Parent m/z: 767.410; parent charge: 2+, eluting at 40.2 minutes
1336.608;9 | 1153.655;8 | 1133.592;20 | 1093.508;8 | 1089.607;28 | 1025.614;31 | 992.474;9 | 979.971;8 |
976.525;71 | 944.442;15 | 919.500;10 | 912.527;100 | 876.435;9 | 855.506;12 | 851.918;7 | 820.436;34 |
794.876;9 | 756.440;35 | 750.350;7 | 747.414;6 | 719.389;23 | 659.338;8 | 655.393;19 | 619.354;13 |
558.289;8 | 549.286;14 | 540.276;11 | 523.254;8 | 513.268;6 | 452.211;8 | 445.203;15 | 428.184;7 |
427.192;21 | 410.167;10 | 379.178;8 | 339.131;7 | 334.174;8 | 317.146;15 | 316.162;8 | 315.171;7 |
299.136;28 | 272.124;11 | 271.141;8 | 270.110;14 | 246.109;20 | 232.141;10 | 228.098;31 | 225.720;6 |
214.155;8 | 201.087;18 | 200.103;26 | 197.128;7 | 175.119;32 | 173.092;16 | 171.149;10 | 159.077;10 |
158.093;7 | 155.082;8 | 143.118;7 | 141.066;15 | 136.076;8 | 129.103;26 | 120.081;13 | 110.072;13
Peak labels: y1-NH3 at 158.093; y1 at 175.119; b3-H2O at 228.098; y2 at 232.141; b3 at 246.109; b4-H2O at 299.136; b4 at 317.146; y3 at 379.178; b5-H2O at 427.192; b5 at 445.203; b6-H2O at 540.276; y5 at 549.286; b6 at 558.289; y7-CH4SO at 655.393; y7 at 719.389; y8-CH4SO at 756.440; y8 at 820.436; y9-CH4SO at 855.506; y10-CH4SO at 912.527; y9 at 919.500; y10 at 976.525; y11-CH4SO at 1025.614; y11 at 1089.607
Shortlist:
1. SGTAQIGVTGLAVM(ox)GR 99%
Molecular formula: C63H112N20O22S
Intensity explained: 58%
From protein: 6-phosphogluconate dehydrogenase, decarboxylating (gndA, A0ABY6IFW0)
Protein positions: 2-17
Organism: Streptomyces peucetius
Measured neutral mass: 1532.805 Da

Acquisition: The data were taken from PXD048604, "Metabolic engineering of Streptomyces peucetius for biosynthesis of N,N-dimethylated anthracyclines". The sample originates from Streptomyces peucetius subsp. caesius. Enzymatic digestion was performed using trypsin. For these measurements the instrument was Q Exactive HF and fragmentation was done by HCD.